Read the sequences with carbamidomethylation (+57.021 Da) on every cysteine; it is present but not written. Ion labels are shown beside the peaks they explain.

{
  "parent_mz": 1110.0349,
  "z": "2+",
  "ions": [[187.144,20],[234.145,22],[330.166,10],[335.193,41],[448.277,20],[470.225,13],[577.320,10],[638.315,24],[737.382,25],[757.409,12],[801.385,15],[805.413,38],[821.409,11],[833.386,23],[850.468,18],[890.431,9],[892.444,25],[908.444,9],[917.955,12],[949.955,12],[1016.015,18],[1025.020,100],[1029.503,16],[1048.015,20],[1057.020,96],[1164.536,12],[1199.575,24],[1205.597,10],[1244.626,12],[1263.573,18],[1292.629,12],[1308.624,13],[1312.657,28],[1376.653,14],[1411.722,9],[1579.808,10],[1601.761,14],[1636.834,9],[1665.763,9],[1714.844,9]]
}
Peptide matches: unassigned

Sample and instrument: The sample is from Borreliella burgdorferi. The sample: run type: fraction series; strain: B31-5A4; extract: total proteome, high pH reversed-phase fractionation; fraction: fraction 7.